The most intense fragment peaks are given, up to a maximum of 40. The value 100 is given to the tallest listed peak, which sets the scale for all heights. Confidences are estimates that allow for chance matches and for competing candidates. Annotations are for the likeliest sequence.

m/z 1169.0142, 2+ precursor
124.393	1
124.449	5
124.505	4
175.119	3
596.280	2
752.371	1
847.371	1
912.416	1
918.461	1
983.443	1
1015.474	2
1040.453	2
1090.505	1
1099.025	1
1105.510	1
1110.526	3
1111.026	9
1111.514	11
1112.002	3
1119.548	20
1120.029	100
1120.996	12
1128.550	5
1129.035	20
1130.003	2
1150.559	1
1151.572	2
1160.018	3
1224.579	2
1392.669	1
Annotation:
- 175.119: y1 +R
- 596.280: y6
- 752.371: y8 +GV
- 912.416: y9 +C(cam)
- 983.443: y10 +A
- 1040.453: y11 +G
- 1111.514: y12 +A
- 1224.579: y13 +L
- 847.371: b11
- 1392.669: y15-H3PO4
- 1015.474: b13-H3PO4
- 1128.550: b14-H3PO4
- 1120.029: precursor-H3PO4++
- 1160.018: precursor-H2O++
Putative peptide: SGGGGGGGFGRVS(ph)LAGAC(cam)GVGGYGSR (0.80) or S(ph)GGGGGGGFGRVSLAGAC(cam)GVGGYGSR (0.05)
Positional isomers that this scan does not fully resolve.
Protein match: Keratin, type II cytoskeletal 5 (KRT5, P13647)
Observed mass: 2336.014 Da

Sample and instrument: Taxonomy: Homo sapiens. Recorded for this sample: material: integrin adhesion complexes from keratinocytes; time: 72 h culture; extract: DTBP-crosslinked integrin adhesion complex isolation, in-gel trypsin digestion. Digestion was done with trypsin. Which instrument? Q Exactive HF.